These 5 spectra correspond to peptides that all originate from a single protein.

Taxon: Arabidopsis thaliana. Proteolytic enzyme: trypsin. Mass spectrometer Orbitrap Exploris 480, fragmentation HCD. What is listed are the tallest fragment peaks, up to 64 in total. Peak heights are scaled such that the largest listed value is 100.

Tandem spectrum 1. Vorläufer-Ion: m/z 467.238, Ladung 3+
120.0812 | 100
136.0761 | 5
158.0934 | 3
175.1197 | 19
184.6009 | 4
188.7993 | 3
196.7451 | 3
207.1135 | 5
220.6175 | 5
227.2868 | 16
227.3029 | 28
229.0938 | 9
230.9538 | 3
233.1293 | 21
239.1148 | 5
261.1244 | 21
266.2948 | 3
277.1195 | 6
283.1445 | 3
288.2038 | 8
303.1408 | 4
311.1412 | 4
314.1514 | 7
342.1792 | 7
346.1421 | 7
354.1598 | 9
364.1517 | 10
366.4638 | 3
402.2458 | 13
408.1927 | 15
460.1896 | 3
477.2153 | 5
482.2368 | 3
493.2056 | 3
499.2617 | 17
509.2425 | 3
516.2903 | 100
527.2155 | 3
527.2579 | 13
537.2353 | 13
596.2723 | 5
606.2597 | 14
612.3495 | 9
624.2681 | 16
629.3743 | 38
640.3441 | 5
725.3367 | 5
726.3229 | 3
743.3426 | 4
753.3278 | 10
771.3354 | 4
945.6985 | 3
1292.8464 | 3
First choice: PYFESFINNLR
Certainty: very strong, 99%
Other candidates: none
Fragment matches: 120.0812 (imm. F), 136.0761 (imm. Y), 158.0934 (y1-NH3), 175.1197 (y1), 229.0938 (NN internal), 233.1293 (a2), 261.1244 (b2), 277.1195 (FE internal), 283.1445 (YF-CO internal), 288.2038 (y2), 311.1412 (YF internal), 342.1792 (INN internal), 346.1421 (FES-H2O internal), 364.1517 (FES internal), 402.2458 (y3), 408.1927 (b3), 499.2617 (y4-NH3), 509.2425 (a4), 516.2903 (y4), 527.2155 (YFES internal), 537.2353 (b4), 596.2723 (a5), 606.2597 (b5-H2O), 612.3495 (y5-NH3), 624.2681 (b5), 629.3743 (y5), 743.3426 (a6), 753.3278 (b6-H2O), 771.3354 (b6)

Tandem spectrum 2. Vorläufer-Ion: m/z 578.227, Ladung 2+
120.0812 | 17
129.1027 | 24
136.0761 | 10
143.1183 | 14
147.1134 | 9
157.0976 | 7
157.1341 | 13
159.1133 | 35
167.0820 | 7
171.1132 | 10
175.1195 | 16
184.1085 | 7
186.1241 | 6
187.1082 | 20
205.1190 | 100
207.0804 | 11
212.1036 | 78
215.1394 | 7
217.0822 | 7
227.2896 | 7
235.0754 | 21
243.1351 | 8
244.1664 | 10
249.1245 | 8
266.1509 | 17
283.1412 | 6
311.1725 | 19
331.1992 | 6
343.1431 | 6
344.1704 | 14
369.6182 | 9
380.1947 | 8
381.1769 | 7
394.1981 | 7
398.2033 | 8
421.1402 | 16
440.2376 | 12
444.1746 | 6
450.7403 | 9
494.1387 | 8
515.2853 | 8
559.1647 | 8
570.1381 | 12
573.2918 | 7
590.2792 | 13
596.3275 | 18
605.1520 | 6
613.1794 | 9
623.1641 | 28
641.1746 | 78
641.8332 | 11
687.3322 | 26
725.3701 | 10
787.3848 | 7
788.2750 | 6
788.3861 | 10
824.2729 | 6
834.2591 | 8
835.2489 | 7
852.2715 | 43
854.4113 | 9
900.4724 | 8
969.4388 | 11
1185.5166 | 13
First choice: M[+15.9949]SGEC[+45.9877]APNVSV
Certainty: very strong, 99%
Other candidates: none
Fragment matches: 187.1082 (y2-H2O), 205.1190 (y2), 207.0804 (a2), 235.0754 (b2), 283.1412 (APN internal), 311.1725 (PNV internal), 398.2033 (PNVS internal), 421.1402 (b4), 515.2853 (y5), 570.1381 (b5), 613.1794 (a6), 623.1641 (b6-H2O), 641.1746 (b6), 788.2750 (b8-CH4SO), 824.2729 (a8), 834.2591 (b8-H2O), 835.2489 (b8-NH3), 852.2715 (b8)

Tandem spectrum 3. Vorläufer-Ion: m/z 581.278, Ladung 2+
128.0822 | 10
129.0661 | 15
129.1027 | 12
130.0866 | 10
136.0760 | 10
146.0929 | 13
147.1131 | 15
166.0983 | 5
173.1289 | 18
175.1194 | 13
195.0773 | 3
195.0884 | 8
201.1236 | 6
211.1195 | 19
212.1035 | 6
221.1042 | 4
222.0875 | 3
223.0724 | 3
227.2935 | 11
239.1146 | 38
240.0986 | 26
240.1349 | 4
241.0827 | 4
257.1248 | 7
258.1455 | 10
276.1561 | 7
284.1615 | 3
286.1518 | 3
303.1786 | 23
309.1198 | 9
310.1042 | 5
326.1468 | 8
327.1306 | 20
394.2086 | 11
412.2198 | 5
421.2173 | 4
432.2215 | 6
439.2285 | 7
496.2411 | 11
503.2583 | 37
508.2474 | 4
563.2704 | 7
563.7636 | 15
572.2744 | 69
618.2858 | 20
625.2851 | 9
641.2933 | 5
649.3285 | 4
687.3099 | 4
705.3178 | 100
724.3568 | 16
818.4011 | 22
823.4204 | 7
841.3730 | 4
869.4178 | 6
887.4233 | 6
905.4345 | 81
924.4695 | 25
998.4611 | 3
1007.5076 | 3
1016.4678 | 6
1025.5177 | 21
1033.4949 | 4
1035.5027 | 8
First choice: QQSISDAEQR
Certainty: very strong, 99%
Other candidates: none
Fragment matches: 173.1289 (SI-CO internal), 175.1194 (y1), 201.1236 (SI internal), 239.1146 (b2-H2O), 240.0986 (b2-NH3), 257.1248 (b2), 286.1518 (y2-NH3), 303.1786 (y2), 326.1468 (b3-H2O), 327.1306 (b3-NH3), 432.2215 (y3), 439.2285 (b4-H2O), 503.2583 (y4), 508.2474 (y9-H2O^2), 572.2744 (precursor-H2O^2), 618.2858 (y5), 641.2933 (b6-H2O), 687.3099 (y6-H2O), 705.3178 (y6), 818.4011 (y7), 841.3730 (b8-H2O), 887.4233 (y8-H2O), 905.4345 (y8), 1016.4678 (y9-NH3), 1033.4949 (y9)

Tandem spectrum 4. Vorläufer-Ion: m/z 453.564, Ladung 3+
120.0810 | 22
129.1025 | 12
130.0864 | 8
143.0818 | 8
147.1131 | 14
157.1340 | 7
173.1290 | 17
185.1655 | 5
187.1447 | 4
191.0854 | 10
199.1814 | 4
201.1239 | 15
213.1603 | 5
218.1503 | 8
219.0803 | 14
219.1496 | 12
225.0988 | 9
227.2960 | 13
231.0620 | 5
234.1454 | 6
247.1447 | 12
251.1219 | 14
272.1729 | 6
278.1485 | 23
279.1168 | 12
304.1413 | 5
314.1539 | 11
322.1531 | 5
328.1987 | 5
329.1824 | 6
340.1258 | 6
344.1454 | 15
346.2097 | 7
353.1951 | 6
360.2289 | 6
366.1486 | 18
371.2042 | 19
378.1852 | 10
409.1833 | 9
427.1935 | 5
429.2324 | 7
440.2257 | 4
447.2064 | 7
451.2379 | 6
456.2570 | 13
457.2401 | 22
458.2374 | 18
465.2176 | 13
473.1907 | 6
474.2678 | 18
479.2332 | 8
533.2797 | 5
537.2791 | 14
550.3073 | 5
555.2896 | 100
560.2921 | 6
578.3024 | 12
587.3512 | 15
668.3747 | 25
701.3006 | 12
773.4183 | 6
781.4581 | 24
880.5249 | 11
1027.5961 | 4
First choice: LN[+0.9840]DLEDALQQAK
Certainty: strong, 95%
Other candidates: none
Fragment matches: 129.1025 (y1-H2O), 130.0864 (y1-NH3), 147.1131 (y1), 201.1239 (a2), 218.1503 (y2), 328.1987 (y3-H2O), 329.1824 (y3-NH3), 344.1454 (b3), 346.2097 (y3), 456.2570 (y4-H2O), 457.2401 (y4-NH3), 474.2678 (y4), 587.3512 (y5), 701.3006 (b6), 773.4183 (y7)

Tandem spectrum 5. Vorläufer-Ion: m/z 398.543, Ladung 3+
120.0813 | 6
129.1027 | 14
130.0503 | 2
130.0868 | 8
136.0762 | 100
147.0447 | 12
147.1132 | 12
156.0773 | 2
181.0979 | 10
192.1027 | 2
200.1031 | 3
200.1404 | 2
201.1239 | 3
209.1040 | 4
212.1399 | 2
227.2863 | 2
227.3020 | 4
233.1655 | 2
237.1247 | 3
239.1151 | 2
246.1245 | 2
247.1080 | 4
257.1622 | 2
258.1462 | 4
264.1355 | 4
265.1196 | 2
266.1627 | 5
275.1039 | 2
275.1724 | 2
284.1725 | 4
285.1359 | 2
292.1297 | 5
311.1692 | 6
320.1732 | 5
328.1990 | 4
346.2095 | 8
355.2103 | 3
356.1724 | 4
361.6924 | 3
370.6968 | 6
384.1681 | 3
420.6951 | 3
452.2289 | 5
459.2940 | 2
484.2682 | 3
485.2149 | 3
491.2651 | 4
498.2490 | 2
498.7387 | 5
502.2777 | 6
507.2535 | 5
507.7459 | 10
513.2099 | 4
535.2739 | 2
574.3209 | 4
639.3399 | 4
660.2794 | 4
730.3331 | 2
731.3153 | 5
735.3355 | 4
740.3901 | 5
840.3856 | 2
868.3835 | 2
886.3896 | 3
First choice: KAQYEDIAQK
Certainty: very strong, 99%
Other candidates: none
Fragment matches: 129.1027 (y1-H2O), 130.0868 (y1-NH3), 136.0762 (imm. Y), 147.1132 (y1), 200.1031 (AQ internal), 200.1404 (b2), 257.1622 (y2-H2O), 258.1462 (y2-NH3), 264.1355 (QY-CO internal), 275.1724 (y2), 292.1297 (QY internal), 311.1692 (b3-NH3), 328.1990 (b3), 346.2095 (y3), 459.2940 (y4), 491.2651 (b4), 574.3209 (y5), 735.3355 (b6)

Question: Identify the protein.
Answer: Keratin, type II cytoskeletal 1 (KRT1, P04264, Homo sapiens).

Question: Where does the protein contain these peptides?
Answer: PYFESFINNLR (229-239), KAQYEDIAQK (355-364), QQSISDAEQR (423-432), LNDLEDALQQAK (444-455), MSGECAPNVSV (493-503).

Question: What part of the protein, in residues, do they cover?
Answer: 8% coverage, from 54 of 644 residues.